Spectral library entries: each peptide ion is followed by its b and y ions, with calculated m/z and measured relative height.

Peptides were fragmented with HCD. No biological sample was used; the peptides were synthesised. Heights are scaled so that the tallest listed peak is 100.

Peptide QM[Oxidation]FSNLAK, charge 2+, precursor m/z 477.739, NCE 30
• 147.113:35 <y1>
• 218.150:33 <y2>
• 276.101:5 <b2>
• 331.234:10 <y3>
• 340.192:6 <y6++>
• 413.710:4 <y7++>
• 445.277:12 <y4>
• 532.309:48 <y5>
• 624.245:5 <b5>
• 679.377:100 <y6>
• 826.413:7 <y7>

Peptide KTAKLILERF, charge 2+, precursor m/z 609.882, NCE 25
• 166.086:14 <y1>
• 230.150:15 <b2>
• 301.187:14 <b3>
• 322.187:15 <y2>
• 429.282:31 <b4>
• 451.230:13 <y3>
• 459.792:12 <y7++>
• 495.311:17 <y8++>
• 527.343:45 <b9++>
• 542.366:20 <b5>
• 545.835:100 <y9++>
• 564.314:33 <y4>
• 655.450:14 <b6>
• 677.398:54 <y5>
• 768.534:6 <b7>
• 790.482:67 <y6>
• 897.577:5 <b8>
• 918.577:25 <y7>
• 989.614:47 <y8>
• 1090.662:44 <y9>

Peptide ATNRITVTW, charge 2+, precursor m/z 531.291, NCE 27
• 173.092:2 <b2>
• 205.097:97 <y1>
• 306.145:60 <y2>
• 329.188:1 <b6++>
• 378.722:2 <b7++>
• 405.213:2 <y3>
• 429.246:8 <b8++>
• 443.236:4 <b4>
• 556.320:6 <b5>
• 657.368:14 <b6>
• 756.436:63 <b7>
• 857.484:100 <b8>
• 889.489:6 <y7>

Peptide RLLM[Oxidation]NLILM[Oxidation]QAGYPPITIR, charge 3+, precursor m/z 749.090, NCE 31
• 175.119:15 <y1>
• 288.203:8 <y2>
• 300.197:7 <y5++>
• 322.681:4 <b5++>
• 348.724:34 <y6++>
• 379.223:5 <b6++>
• 389.251:6 <y3>
• 435.765:8 <b7++>
• 492.307:10 <b8++>
• 565.825:11 <b9++>
• 599.388:15 <y5>
• 629.854:4 <b10++>
• 644.355:9 <b5>
• 665.373:18 <b11++>
• 693.883:4 <b12++>
• 696.440:100 <y6>
• 757.439:21 <b6>
• 859.504:15 <y7>
• 870.523:45 <b7>
• 916.525:92 <y8>
• 983.607:29 <b8>
• 987.562:25 <y9>
• 1115.621:12 <y10>
• 1130.642:11 <b9>
• 1549.823:4 <b13>

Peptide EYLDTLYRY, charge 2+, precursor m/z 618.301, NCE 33
• 182.081:3 <y1>
• 293.113:28 <b2>
• 307.668:1 <y4++>
• 338.182:20 <y2>
• 358.192:1 <y5++>
• 406.197:1 <b3>
• 501.246:42 <y3>
• 521.224:1 <b4>
• 614.330:34 <y4>
• 622.272:1 <b5>
• 715.377:74 <y5>
• 830.404:100 <y6>
• 943.488:61 <y7>
• 1054.520:1 <b8>
• 1106.552:3 <y8>

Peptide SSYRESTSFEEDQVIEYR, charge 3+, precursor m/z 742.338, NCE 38
• 175.071:5 <b2>
• 175.119:38 <y1>
• 338.182:85 <y2>
• 467.225:50 <y3>
• 494.236:13 <b4>
• 580.309:100 <y4>
• 623.278:10 <b5>
• 679.377:54 <y5>
• 710.310:10 <b6>
• 807.436:34 <y6>
• 811.358:17 <b7>
• 898.390:43 <b8>
• 922.463:31 <y7>
• 1045.458:30 <b9>
• 1051.505:26 <y8>
• 1174.501:23 <b10>
• 1180.548:9 <y9>
• 1303.544:6 <b11>
• 1327.616:2 <y10>
• 1418.571:11 <b12>

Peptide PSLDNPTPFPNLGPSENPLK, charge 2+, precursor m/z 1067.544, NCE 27
• 147.113:7 <y1>
• 185.092:9 <b2>
• 260.197:2 <y2>
• 298.176:6 <b3>
• 357.250:39 <y3>
• 413.203:50 <b4>
• 471.293:23 <y4>
• 527.246:54 <b5>
• 583.314:5 <y11++>
• 600.335:4 <y5>
• 624.299:7 <b6>
• 687.367:2 <y6>
• 705.375:9 <y13++>
• 725.346:49 <b7>
• 755.899:2 <y14++>
• 784.420:20 <y7>
• 804.425:18 <y15++>
• 822.399:3 <b8>
• 841.441:42 <y8>
• 861.446:12 <y16++>
• 954.525:10 <y9>
• 969.468:28 <b9>
• 975.502:4 <y18++>
• 1019.018:2 <y19++>
• 1165.621:69 <y11>
• 1180.563:5 <b11>
• 1293.647:10 <b12>
• 1312.690:6 <y12>
• 1350.669:7 <b13>
• 1409.742:100 <y13>
• 1510.790:8 <y14>
• 1607.843:38 <y15>
• 1663.796:2 <b16>
• 1721.886:7 <y16>
• 1777.839:4 <b17>

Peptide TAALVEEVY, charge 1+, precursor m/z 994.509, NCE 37
• 173.092:43 <b2>
• 182.081:3 <y1>
• 244.129:100 <b3>
• 281.150:2 <y2>
• 357.213:23 <b4>
• 456.282:6 <b5>
• 585.324:2 <b6>

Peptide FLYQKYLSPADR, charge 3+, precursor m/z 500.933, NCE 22
• 175.119:2 <y1>
• 181.095:1 <y3++>
• 229.622:22 <y4++>
• 261.160:23 <b2>
• 273.138:9 <y5++>
• 290.146:1 <y2>
• 329.680:1 <y6++>
• 340.692:1 <b5++>
• 361.183:3 <y3>
• 411.211:1 <y7++>
• 422.224:3 <b6++>
• 424.223:2 <b3>
• 458.236:36 <y4>
• 475.259:7 <y8++>
• 478.766:4 <b7++>
• 522.282:5 <b8++>
• 539.288:6 <y9++>
• 545.268:23 <y5>
• 552.282:2 <b4>
• 570.808:1 <b9++>
• 606.327:1 <b10++>
• 620.820:100 <y10++>
• 658.352:5 <y6>
• 663.840:1 <b11++>
• 677.362:13 <y11++>
• 680.377:2 <b5>
• 821.415:4 <y7>
• 843.440:5 <b6>
• 949.510:2 <y8>
• 956.524:2 <b7>
• 1043.556:3 <b8>

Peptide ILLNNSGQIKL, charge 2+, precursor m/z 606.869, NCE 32
• 132.102:4 <y1>
• 227.175:92 <b2>
• 260.197:32 <y2>
• 340.259:6 <b3>
• 373.281:9 <y3>
• 380.222:1 <y7++>
• 437.243:2 <y8++>
• 454.302:3 <b4>
• 493.785:6 <y9++>
• 501.340:2 <y4>
• 541.322:1 <b10++>
• 550.327:3 <y10++>
• 558.361:13 <y5>
• 568.345:2 <b5>
• 645.393:17 <y6>
• 655.377:1 <b6>
• 712.399:1 <b7>
• 759.436:26 <y7>
• 840.457:6 <b8>
• 873.479:69 <y8>
• 953.541:8 <b9>
• 986.563:100 <y9>
• 1081.636:2 <b10>
• 1099.647:22 <y10>